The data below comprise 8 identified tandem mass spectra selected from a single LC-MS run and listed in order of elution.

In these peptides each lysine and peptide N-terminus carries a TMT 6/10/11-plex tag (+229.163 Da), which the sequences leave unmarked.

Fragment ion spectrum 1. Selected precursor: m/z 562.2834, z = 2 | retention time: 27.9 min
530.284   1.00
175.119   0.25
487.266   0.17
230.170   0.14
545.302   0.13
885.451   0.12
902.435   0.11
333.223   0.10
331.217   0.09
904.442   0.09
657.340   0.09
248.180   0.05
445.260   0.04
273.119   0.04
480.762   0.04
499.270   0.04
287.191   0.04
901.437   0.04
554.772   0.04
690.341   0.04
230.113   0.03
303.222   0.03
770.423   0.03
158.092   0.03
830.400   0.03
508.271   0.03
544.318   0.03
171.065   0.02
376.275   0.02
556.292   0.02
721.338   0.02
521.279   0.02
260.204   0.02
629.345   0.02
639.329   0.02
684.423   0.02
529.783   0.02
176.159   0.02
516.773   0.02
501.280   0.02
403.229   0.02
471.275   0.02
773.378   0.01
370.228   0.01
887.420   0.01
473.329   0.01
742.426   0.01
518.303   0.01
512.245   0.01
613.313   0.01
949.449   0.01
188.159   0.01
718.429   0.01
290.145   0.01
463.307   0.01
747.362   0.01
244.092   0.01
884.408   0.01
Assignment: GM(+15.99)EGTIDR
Estimated confidence: 90%
Theoretical neutral mass: 1122.5542 Da; Precursor mass error: -1.7 ppm; Backbone bonds with an ion: 5 of 7; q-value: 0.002; Measured neutral mass: 1122.552 Da
Fragment ions:
530.284   1.00 <precursor-CH4SO++>
175.119   0.25 <y1>
487.266   0.17 <unassigned>
230.170   0.14 <tag ion>
545.302   0.13 <unassigned>
885.451   0.12 <b7-CH4SO>
902.435   0.11 <unassigned>
333.223   0.10 <unassigned>
331.217   0.09 <unassigned>
904.442   0.09 <unassigned>
657.340   0.09 <b5-CH4SO>
248.180   0.05 <unassigned>
445.260   0.04 <unassigned>
273.119   0.04 <y2-NH3>
480.762   0.04 <unassigned>
499.270   0.04 <b3-CH4SO>
287.191   0.04 <b1>
901.437   0.04 <unassigned>
554.772   0.04 <unassigned>
690.341   0.04 <y6>
230.113   0.03 <unassigned>
303.222   0.03 <unassigned>
770.423   0.03 <b6-CH4SO>
158.092   0.03 <y1-NH3>
830.400   0.03 <unassigned>
508.271   0.03 <unassigned>
544.318   0.03 <unassigned>
171.065   0.02 <unassigned>
376.275   0.02 <unassigned>
556.292   0.02 <b4-CH4SO>
721.338   0.02 <b5>
521.279   0.02 <unassigned>
260.204   0.02 <unassigned>
629.345   0.02 <unassigned>
639.329   0.02 <unassigned>
684.423   0.02 <unassigned>
529.783   0.02 <unassigned>
176.159   0.02 <unassigned>
516.773   0.02 <unassigned>
501.280   0.02 <unassigned>
403.229   0.02 <y3>
471.275   0.02 <unassigned>
773.378   0.01 <y7-CH4SO>
370.228   0.01 <b2-CH4SO>
887.420   0.01 <unassigned>
473.329   0.01 <unassigned>
742.426   0.01 <unassigned>
518.303   0.01 <unassigned>
512.245   0.01 <unassigned>
613.313   0.01 <unassigned>
949.449   0.01 <b7>
188.159   0.01 <unassigned>
718.429   0.01 <unassigned>
290.145   0.01 <y2>
463.307   0.01 <unassigned>
747.362   0.01 <unassigned>
244.092   0.01 <unassigned>
884.408   0.01 <unassigned>

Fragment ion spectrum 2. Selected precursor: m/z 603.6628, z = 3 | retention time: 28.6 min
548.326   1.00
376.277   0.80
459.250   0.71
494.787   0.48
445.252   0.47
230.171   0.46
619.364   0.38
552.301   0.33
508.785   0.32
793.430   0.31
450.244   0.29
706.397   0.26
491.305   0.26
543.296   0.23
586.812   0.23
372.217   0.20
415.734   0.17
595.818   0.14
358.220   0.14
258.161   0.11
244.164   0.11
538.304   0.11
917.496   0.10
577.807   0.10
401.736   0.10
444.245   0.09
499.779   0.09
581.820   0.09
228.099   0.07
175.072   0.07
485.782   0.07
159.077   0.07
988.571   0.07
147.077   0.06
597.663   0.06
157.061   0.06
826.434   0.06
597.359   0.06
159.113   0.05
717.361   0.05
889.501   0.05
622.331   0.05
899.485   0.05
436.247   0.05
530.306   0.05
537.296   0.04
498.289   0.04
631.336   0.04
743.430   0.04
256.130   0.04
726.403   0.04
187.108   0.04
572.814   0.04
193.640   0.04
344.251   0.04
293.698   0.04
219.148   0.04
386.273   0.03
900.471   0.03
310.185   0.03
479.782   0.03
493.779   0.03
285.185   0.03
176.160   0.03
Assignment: REVESSVSSAGDK
Estimated confidence: 99%
Theoretical neutral mass: 1807.9682 Da; Precursor mass error: -0.9 ppm; Backbone bonds with an ion: 11 of 12; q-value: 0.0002; Source protein: Proline dehydrogenase 1, mitochondrial (slgA, Q04499); Organism: Drosophila melanogaster; Measured neutral mass: 1807.967 Da
Fragment ions:
548.326   1.00 <y3>
376.277   0.80 <y1>
459.250   0.71 <b6++>
494.787   0.48 <unassigned>
445.252   0.47 <unassigned>
230.171   0.46 <tag ion>
619.364   0.38 <y4>
552.301   0.33 <b8++>
508.785   0.32 <b7++>
793.430   0.31 <y6>
450.244   0.29 <b6-H2O++>
706.397   0.26 <y5>
491.305   0.26 <y2>
543.296   0.23 <b8-H2O++>
586.812   0.23 <b9-H2O++>
372.217   0.20 <b4++>
415.734   0.17 <b5++>
595.818   0.14 <b9++>
358.220   0.14 <unassigned>
258.161   0.11 <b2++>
244.164   0.11 <unassigned>
538.304   0.11 <unassigned>
917.496   0.10 <b6>
577.807   0.10 <unassigned>
401.736   0.10 <unassigned>
444.245   0.09 <unassigned>
499.779   0.09 <b7-H2O++>
581.820   0.09 <unassigned>
228.099   0.07 <unassigned>
175.072   0.07 <int. SS>
485.782   0.07 <unassigned>
159.077   0.07 <int. SA>
988.571   0.07 <unassigned>
147.077   0.06 <int. SS-CO>
597.663   0.06 <precursor-H2O+++>
157.061   0.06 <int. SS-H2O>
826.434   0.06 <unassigned>
597.359   0.06 <b3-NH3>
159.113   0.05 <int. SV-CO>
717.361   0.05 <b12++>
889.501   0.05 <a6>
622.331   0.05 <b10-H2O++>
899.485   0.05 <b6-H2O>
436.247   0.05 <unassigned>
530.306   0.05 <unassigned>
537.296   0.04 <unassigned>
498.289   0.04 <b2-NH3>
631.336   0.04 <b10++>
743.430   0.04 <b4>
256.130   0.04 <unassigned>
726.403   0.04 <b4-NH3>
187.108   0.04 <int. SV>
572.814   0.04 <unassigned>
193.640   0.04 <b1++>
344.251   0.04 <unassigned>
293.698   0.04 <unassigned>
219.148   0.04 <unassigned>
386.273   0.03 <b1>
900.471   0.03 <b6-NH3>
310.185   0.03 <y4++>
479.782   0.03 <unassigned>
493.779   0.03 <unassigned>
285.185   0.03 <unassigned>
176.160   0.03 <unassigned>

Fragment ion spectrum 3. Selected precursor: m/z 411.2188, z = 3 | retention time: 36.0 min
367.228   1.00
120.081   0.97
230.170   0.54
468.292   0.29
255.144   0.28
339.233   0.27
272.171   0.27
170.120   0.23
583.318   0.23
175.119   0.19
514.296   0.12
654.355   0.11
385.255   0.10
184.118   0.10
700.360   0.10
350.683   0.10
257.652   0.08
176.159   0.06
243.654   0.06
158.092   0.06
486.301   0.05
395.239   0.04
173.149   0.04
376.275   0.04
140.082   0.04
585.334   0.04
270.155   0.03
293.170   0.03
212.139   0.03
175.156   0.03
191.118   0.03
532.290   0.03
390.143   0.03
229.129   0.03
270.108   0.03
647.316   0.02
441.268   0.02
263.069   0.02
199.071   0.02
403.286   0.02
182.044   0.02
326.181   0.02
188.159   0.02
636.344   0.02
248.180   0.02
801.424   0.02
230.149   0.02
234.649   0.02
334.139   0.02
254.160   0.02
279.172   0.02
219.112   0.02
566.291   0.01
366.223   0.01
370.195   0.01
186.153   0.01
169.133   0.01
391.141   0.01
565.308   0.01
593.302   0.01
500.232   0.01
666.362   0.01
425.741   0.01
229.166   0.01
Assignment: HFADM(+15.99)LPR
Estimated confidence: 99%
Theoretical neutral mass: 1230.6382 Da; Precursor mass error: -3.0 ppm; Backbone bonds with an ion: 7 of 7; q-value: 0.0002; Source protein: FI07923p (Karybeta3, Q9VN44); Organism: Drosophila melanogaster; Measured neutral mass: 1230.635 Da
Fragment ions:
367.228   1.00 <b1>
120.081   0.97 <immonium F>
230.170   0.54 <tag ion>
468.292   0.29 <y4-CH4SO>
255.144   0.28 <y2-NH3>
339.233   0.27 <a1>
272.171   0.27 <y2>
170.120   0.23 <unassigned>
583.318   0.23 <y5-CH4SO>
175.119   0.19 <y1>
514.296   0.12 <b2>
654.355   0.11 <y6-CH4SO>
385.255   0.10 <y3>
184.118   0.10 <b1++>
700.360   0.10 <b4>
350.683   0.10 <b4++>
257.652   0.08 <b2++>
176.159   0.06 <unassigned>
243.654   0.06 <unassigned>
158.092   0.06 <y1-NH3>
486.301   0.05 <a2>
395.239   0.04 <unassigned>
173.149   0.04 <unassigned>
376.275   0.04 <unassigned>
140.082   0.04 <unassigned>
585.334   0.04 <b3>
270.155   0.03 <unassigned>
293.170   0.03 <b3++>
212.139   0.03 <unassigned>
175.156   0.03 <unassigned>
191.118   0.03 <int. FA-CO>
532.290   0.03 <y4>
390.143   0.03 <unassigned>
229.129   0.03 <unassigned>
270.108   0.03 <unassigned>
647.316   0.02 <y5>
441.268   0.02 <unassigned>
263.069   0.02 <int. DM(+15.99)>
199.071   0.02 <unassigned>
403.286   0.02 <unassigned>
182.044   0.02 <unassigned>
326.181   0.02 <unassigned>
188.159   0.02 <unassigned>
636.344   0.02 <unassigned>
248.180   0.02 <unassigned>
801.424   0.02 <y7-CH4SO>
230.149   0.02 <unassigned>
234.649   0.02 <unassigned>
334.139   0.02 <int. FAD>
254.160   0.02 <y2-H2O>
279.172   0.02 <unassigned>
219.112   0.02 <int. FA>
566.291   0.01 <unassigned>
366.223   0.01 <unassigned>
370.195   0.01 <unassigned>
186.153   0.01 <unassigned>
169.133   0.01 <unassigned>
391.141   0.01 <unassigned>
565.308   0.01 <unassigned>
593.302   0.01 <unassigned>
500.232   0.01 <unassigned>
666.362   0.01 <unassigned>
425.741   0.01 <unassigned>
229.166   0.01 <unassigned>

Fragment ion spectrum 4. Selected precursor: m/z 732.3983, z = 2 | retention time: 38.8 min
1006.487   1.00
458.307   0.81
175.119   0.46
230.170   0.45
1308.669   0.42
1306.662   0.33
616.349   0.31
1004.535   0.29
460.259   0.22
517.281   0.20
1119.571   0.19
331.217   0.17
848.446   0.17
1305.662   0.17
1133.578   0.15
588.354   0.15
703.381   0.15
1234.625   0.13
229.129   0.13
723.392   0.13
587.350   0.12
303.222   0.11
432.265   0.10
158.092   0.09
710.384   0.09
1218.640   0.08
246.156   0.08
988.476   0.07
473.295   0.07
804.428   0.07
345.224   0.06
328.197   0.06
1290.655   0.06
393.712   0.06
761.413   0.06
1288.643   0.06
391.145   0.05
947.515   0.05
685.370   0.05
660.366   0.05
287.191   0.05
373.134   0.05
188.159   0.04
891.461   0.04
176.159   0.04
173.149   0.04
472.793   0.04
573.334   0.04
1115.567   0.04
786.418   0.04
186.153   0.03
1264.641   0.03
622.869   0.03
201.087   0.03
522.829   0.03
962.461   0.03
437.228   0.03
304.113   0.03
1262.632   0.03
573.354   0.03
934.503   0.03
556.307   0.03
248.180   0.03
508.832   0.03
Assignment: TEGVSTSDIVAR
Estimated confidence: 99%
Theoretical neutral mass: 1462.7830 Da; Precursor mass error: -0.7 ppm; Backbone bonds with an ion: 11 of 11; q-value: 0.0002; Measured neutral mass: 1462.782 Da
Fragment ions:
1006.487   1.00 <b8>
458.307   0.81 <y4>
175.119   0.46 <y1>
230.170   0.45 <tag ion>
1308.669   0.42 <unassigned>
1306.662   0.33 <unassigned>
616.349   0.31 <b4>
1004.535   0.29 <y10>
460.259   0.22 <b2>
517.281   0.20 <b3>
1119.571   0.19 <b9>
331.217   0.17 <b1>
848.446   0.17 <y8>
1305.662   0.17 <unassigned>
1133.578   0.15 <y11>
588.354   0.15 <a4>
703.381   0.15 <b5>
1234.625   0.13 <unassigned>
229.129   0.13 <y2-NH3>
723.392   0.13 <precursor-H2O++>
587.350   0.12 <unassigned>
303.222   0.11 <a1>
432.265   0.10 <a2>
158.092   0.09 <y1-NH3>
710.384   0.09 <unassigned>
1218.640   0.08 <b10>
246.156   0.08 <y2>
988.476   0.07 <b8-H2O>
473.295   0.07 <unassigned>
804.428   0.07 <b6>
345.224   0.06 <y3>
328.197   0.06 <y3-NH3>
1290.655   0.06 <unassigned>
393.712   0.06 <unassigned>
761.413   0.06 <y7>
1288.643   0.06 <unassigned>
391.145   0.05 <int. STSD>
947.515   0.05 <y9>
685.370   0.05 <b5-H2O>
660.366   0.05 <y6>
287.191   0.05 <unassigned>
373.134   0.05 <unassigned>
188.159   0.04 <unassigned>
891.461   0.04 <b7>
176.159   0.04 <unassigned>
173.149   0.04 <unassigned>
472.793   0.04 <unassigned>
573.334   0.04 <y5>
1115.567   0.04 <y11-H2O>
786.418   0.04 <b6-H2O>
186.153   0.03 <unassigned>
1264.641   0.03 <unassigned>
622.869   0.03 <unassigned>
201.087   0.03 <unassigned>
522.829   0.03 <unassigned>
962.461   0.03 <unassigned>
437.228   0.03 <unassigned>
304.113   0.03 <int. TSD>
1262.632   0.03 <unassigned>
573.354   0.03 <unassigned>
934.503   0.03 <unassigned>
556.307   0.03 <y5-NH3>
248.180   0.03 <unassigned>
508.832   0.03 <unassigned>

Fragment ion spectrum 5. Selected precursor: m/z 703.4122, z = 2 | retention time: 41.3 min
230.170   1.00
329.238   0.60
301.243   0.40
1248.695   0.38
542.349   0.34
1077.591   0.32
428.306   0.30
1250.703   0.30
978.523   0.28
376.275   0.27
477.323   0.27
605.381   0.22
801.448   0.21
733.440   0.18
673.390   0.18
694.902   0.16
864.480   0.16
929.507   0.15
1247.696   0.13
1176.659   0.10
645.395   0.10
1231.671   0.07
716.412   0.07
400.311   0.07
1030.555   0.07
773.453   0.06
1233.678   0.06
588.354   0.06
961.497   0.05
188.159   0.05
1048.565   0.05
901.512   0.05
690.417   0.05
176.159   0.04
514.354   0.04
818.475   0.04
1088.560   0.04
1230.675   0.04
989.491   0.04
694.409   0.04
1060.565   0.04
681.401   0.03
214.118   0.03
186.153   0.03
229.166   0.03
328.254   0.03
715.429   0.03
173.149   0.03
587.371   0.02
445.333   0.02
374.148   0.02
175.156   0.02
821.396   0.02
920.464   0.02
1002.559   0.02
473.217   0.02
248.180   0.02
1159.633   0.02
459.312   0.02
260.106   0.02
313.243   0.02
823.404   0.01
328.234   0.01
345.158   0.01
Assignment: VVNMQQTK
Estimated confidence: 99%
Theoretical neutral mass: 1404.8165 Da; Precursor mass error: -4.7 ppm; Backbone bonds with an ion: 7 of 7; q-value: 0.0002; Measured neutral mass: 1404.810 Da
Fragment ions:
230.170   1.00 <tag ion>
329.238   0.60 <b1>
301.243   0.40 <a1>
1248.695   0.38 <unassigned>
542.349   0.34 <b3>
1077.591   0.32 <y7>
428.306   0.30 <b2>
1250.703   0.30 <unassigned>
978.523   0.28 <y6>
376.275   0.27 <y1>
477.323   0.27 <y2>
605.381   0.22 <y3>
801.448   0.21 <b5>
733.440   0.18 <y4>
673.390   0.18 <b4>
694.902   0.16 <precursor-NH3++>
864.480   0.16 <y5>
929.507   0.15 <b6>
1247.696   0.13 <unassigned>
1176.659   0.10 <unassigned>
645.395   0.10 <a4>
1231.671   0.07 <unassigned>
716.412   0.07 <y4-NH3>
400.311   0.07 <a2>
1030.555   0.07 <b7>
773.453   0.06 <a5>
1233.678   0.06 <unassigned>
588.354   0.06 <y3-NH3>
961.497   0.05 <y6-NH3>
188.159   0.05 <unassigned>
1048.565   0.05 <unassigned>
901.512   0.05 <a6>
690.417   0.05 <unassigned>
176.159   0.04 <unassigned>
514.354   0.04 <a3>
818.475   0.04 <unassigned>
1088.560   0.04 <unassigned>
1230.675   0.04 <unassigned>
989.491   0.04 <unassigned>
694.409   0.04 <precursor-H2O++>
1060.565   0.04 <y7-NH3>
681.401   0.03 <unassigned>
214.118   0.03 <int. VN>
186.153   0.03 <unassigned>
229.166   0.03 <unassigned>
328.254   0.03 <unassigned>
715.429   0.03 <y4-H2O>
173.149   0.03 <unassigned>
587.371   0.02 <y3-H2O>
445.333   0.02 <unassigned>
374.148   0.02 <int. NMQ>
175.156   0.02 <unassigned>
821.396   0.02 <unassigned>
920.464   0.02 <unassigned>
1002.559   0.02 <a7>
473.217   0.02 <int. VNMQ>
248.180   0.02 <unassigned>
1159.633   0.02 <unassigned>
459.312   0.02 <y2-H2O>
260.106   0.02 <int. MQ>
313.243   0.02 <unassigned>
823.404   0.01 <unassigned>
328.234   0.01 <unassigned>
345.158   0.01 <int. VNM>

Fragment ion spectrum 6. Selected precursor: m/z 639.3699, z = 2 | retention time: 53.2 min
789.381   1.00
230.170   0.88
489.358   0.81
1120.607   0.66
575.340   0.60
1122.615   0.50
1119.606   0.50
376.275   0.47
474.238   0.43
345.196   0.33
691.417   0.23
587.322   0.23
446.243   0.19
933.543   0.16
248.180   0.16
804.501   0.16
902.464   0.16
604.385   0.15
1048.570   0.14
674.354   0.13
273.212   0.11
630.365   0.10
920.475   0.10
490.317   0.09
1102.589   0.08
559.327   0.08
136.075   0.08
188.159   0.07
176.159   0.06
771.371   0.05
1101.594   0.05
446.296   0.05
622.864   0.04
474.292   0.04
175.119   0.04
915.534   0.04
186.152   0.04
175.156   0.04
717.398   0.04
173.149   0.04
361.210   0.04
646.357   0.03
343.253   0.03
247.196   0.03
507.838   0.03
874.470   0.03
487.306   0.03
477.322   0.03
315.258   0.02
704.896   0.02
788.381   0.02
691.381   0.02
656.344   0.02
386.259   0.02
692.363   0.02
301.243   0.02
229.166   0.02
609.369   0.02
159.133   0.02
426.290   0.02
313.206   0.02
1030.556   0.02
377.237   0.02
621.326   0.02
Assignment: DELSDLK
Estimated confidence: 99%
Theoretical neutral mass: 1276.7280 Da; Precursor mass error: -2.2 ppm; Backbone bonds with an ion: 6 of 6; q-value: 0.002; Measured neutral mass: 1276.725 Da
Fragment ions:
789.381   1.00 <b5>
230.170   0.88 <tag ion>
489.358   0.81 <y2>
1120.607   0.66 <unassigned>
575.340   0.60 <unassigned>
1122.615   0.50 <unassigned>
1119.606   0.50 <unassigned>
376.275   0.47 <y1>
474.238   0.43 <b2>
345.196   0.33 <b1>
691.417   0.23 <y4>
587.322   0.23 <b3>
446.243   0.19 <a2>
933.543   0.16 <y6>
248.180   0.16 <unassigned>
804.501   0.16 <y5>
902.464   0.16 <b6>
604.385   0.15 <y3>
1048.570   0.14 <unassigned>
674.354   0.13 <b4>
273.212   0.11 <unassigned>
630.365   0.10 <precursor-H2O++>
920.475   0.10 <unassigned>
490.317   0.09 <unassigned>
1102.589   0.08 <unassigned>
559.327   0.08 <a3>
136.075   0.08 <unassigned>
188.159   0.07 <unassigned>
176.159   0.06 <unassigned>
771.371   0.05 <b5-H2O>
1101.594   0.05 <unassigned>
446.296   0.05 <unassigned>
622.864   0.04 <unassigned>
474.292   0.04 <unassigned>
175.119   0.04 <unassigned>
915.534   0.04 <y6-H2O>
186.152   0.04 <unassigned>
175.156   0.04 <unassigned>
717.398   0.04 <unassigned>
173.149   0.04 <unassigned>
361.210   0.04 <unassigned>
646.357   0.03 <a4>
343.253   0.03 <unassigned>
247.196   0.03 <unassigned>
507.838   0.03 <unassigned>
874.470   0.03 <a6>
487.306   0.03 <unassigned>
477.322   0.03 <unassigned>
315.258   0.02 <unassigned>
704.896   0.02 <unassigned>
788.381   0.02 <unassigned>
691.381   0.02 <unassigned>
656.344   0.02 <b4-H2O>
386.259   0.02 <unassigned>
692.363   0.02 <unassigned>
301.243   0.02 <unassigned>
229.166   0.02 <unassigned>
609.369   0.02 <unassigned>
159.133   0.02 <unassigned>
426.290   0.02 <unassigned>
313.206   0.02 <unassigned>
1030.556   0.02 <unassigned>
377.237   0.02 <unassigned>
621.326   0.02 <unassigned>

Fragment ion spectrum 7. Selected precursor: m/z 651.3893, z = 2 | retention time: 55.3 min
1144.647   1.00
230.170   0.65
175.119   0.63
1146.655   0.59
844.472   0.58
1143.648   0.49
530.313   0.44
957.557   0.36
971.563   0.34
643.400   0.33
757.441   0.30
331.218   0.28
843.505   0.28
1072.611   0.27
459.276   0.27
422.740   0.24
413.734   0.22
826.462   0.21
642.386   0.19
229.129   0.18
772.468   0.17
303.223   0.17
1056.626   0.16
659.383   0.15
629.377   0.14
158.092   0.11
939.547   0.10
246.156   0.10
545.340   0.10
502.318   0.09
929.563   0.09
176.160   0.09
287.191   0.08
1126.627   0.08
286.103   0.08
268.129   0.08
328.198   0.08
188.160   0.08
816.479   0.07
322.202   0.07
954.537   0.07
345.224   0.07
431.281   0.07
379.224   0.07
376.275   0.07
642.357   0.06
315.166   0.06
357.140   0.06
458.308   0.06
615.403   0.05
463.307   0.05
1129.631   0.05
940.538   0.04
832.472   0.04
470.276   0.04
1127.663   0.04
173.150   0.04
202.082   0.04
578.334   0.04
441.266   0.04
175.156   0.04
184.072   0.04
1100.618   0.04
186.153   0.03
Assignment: TQALNSLVAR
Estimated confidence: 99%
Theoretical neutral mass: 1300.7666 Da; Precursor mass error: -2.0 ppm; Backbone bonds with an ion: 9 of 9; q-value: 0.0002; Source protein: GM14617p (Mccc1, Q9V9T5); Organism: Drosophila melanogaster; Measured neutral mass: 1300.764 Da
Fragment ions:
1144.647   1.00 <unassigned>
230.170   0.65 <tag ion>
175.119   0.63 <y1>
1146.655   0.59 <unassigned>
844.472   0.58 <b6>
1143.648   0.49 <unassigned>
530.313   0.44 <b3>
957.557   0.36 <b7>
971.563   0.34 <y9>
643.400   0.33 <b4>
757.441   0.30 <b5>
331.218   0.28 <b1>
843.505   0.28 <y8>
1072.611   0.27 <unassigned>
459.276   0.27 <b2>
422.740   0.24 <unassigned>
413.734   0.22 <unassigned>
826.462   0.21 <b6-H2O>
642.386   0.19 <precursor-H2O++>
229.129   0.18 <y2-NH3>
772.468   0.17 <y7>
303.223   0.17 <a1>
1056.626   0.16 <b8>
659.383   0.15 <y6>
629.377   0.14 <unassigned>
158.092   0.11 <y1-NH3>
939.547   0.10 <b7-H2O>
246.156   0.10 <y2>
545.340   0.10 <y5>
502.318   0.09 <a3>
929.563   0.09 <a7>
176.160   0.09 <unassigned>
287.191   0.08 <unassigned>
1126.627   0.08 <unassigned>
286.103   0.08 <unassigned>
268.129   0.08 <unassigned>
328.198   0.08 <y3-NH3>
188.160   0.08 <unassigned>
816.479   0.07 <a6>
322.202   0.07 <unassigned>
954.537   0.07 <y9-NH3>
345.224   0.07 <y3>
431.281   0.07 <a2>
379.224   0.07 <unassigned>
376.275   0.07 <unassigned>
642.357   0.06 <y6-NH3>
315.166   0.06 <int. LNS>
357.140   0.06 <unassigned>
458.308   0.06 <y4>
615.403   0.05 <a4>
463.307   0.05 <unassigned>
1129.631   0.05 <unassigned>
940.538   0.04 <b7-NH3>
832.472   0.04 <unassigned>
470.276   0.04 <unassigned>
1127.663   0.04 <b9>
173.150   0.04 <unassigned>
202.082   0.04 <int. NS>
578.334   0.04 <unassigned>
441.266   0.04 <b2-H2O>
175.156   0.04 <unassigned>
184.072   0.04 <int. NS-H2O>
1100.618   0.04 <unassigned>
186.153   0.03 <unassigned>

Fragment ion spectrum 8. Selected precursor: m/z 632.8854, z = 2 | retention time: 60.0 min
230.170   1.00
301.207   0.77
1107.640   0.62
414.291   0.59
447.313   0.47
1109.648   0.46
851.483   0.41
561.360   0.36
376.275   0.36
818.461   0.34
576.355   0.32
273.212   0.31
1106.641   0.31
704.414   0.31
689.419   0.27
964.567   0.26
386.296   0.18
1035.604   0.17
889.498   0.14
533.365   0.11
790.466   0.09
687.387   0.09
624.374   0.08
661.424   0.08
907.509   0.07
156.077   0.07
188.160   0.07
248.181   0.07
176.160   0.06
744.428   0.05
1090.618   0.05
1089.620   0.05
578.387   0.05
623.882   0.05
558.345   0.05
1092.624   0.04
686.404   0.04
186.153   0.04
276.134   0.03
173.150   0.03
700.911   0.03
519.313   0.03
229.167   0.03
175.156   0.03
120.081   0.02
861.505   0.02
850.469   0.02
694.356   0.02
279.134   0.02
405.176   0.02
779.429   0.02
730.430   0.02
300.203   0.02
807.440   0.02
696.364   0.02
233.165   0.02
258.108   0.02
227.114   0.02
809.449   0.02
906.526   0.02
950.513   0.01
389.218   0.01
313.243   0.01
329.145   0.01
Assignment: ALFQEAK
Estimated confidence: 99%
Theoretical neutral mass: 1263.7593 Da; Precursor mass error: -2.4 ppm; Backbone bonds with an ion: 6 of 6; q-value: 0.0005; Source protein: Ribokinase (Dmel\CG13369, O77425); Organism: Drosophila melanogaster; Measured neutral mass: 1263.756 Da
Fragment ions:
230.170   1.00 <tag ion>
301.207   0.77 <b1>
1107.640   0.62 <unassigned>
414.291   0.59 <b2>
447.313   0.47 <y2>
1109.648   0.46 <unassigned>
851.483   0.41 <y5>
561.360   0.36 <b3>
376.275   0.36 <y1>
818.461   0.34 <b5>
576.355   0.32 <y3>
273.212   0.31 <a1>
1106.641   0.31 <unassigned>
704.414   0.31 <y4>
689.419   0.27 <b4>
964.567   0.26 <y6>
386.296   0.18 <a2>
1035.604   0.17 <unassigned>
889.498   0.14 <b6>
533.365   0.11 <a3>
790.466   0.09 <a5>
687.387   0.09 <y4-NH3>
624.374   0.08 <precursor-NH3++>
661.424   0.08 <a4>
907.509   0.07 <unassigned>
156.077   0.07 <unassigned>
188.160   0.07 <unassigned>
248.181   0.07 <unassigned>
176.160   0.06 <unassigned>
744.428   0.05 <unassigned>
1090.618   0.05 <unassigned>
1089.620   0.05 <unassigned>
578.387   0.05 <unassigned>
623.882   0.05 <precursor-H2O++>
558.345   0.05 <y3-H2O>
1092.624   0.04 <unassigned>
686.404   0.04 <y4-H2O>
186.153   0.04 <unassigned>
276.134   0.03 <int. FQ>
173.150   0.03 <unassigned>
700.911   0.03 <unassigned>
519.313   0.03 <unassigned>
229.167   0.03 <unassigned>
175.156   0.03 <unassigned>
120.081   0.02 <immonium F>
861.505   0.02 <a6>
850.469   0.02 <unassigned>
694.356   0.02 <unassigned>
279.134   0.02 <unassigned>
405.176   0.02 <int. FQE>
779.429   0.02 <unassigned>
730.430   0.02 <unassigned>
300.203   0.02 <unassigned>
807.440   0.02 <unassigned>
696.364   0.02 <unassigned>
233.165   0.02 <unassigned>
258.108   0.02 <int. QE>
227.114   0.02 <unassigned>
809.449   0.02 <unassigned>
906.526   0.02 <unassigned>
950.513   0.01 <unassigned>
389.218   0.01 <int. LFQ>
313.243   0.01 <unassigned>
329.145   0.01 <int. QEA>

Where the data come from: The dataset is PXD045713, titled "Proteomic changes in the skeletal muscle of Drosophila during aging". The specimen is from Drosophila melanogaster. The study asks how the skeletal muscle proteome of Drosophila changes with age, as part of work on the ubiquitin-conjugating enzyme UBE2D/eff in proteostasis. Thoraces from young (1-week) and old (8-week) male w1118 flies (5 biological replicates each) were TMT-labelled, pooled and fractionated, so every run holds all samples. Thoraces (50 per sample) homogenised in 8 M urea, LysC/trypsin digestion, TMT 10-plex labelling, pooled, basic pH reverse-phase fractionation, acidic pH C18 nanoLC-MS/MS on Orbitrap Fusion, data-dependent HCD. The sample: run type: fraction series; strain: w1118; material: thorax (skeletal muscle), male; mixed conditions: age 1 week and 8 weeks; fraction: 2. The peptides come from proteins digested with trypsin. Data were collected with HCD fragmentation on Orbitrap Fusion.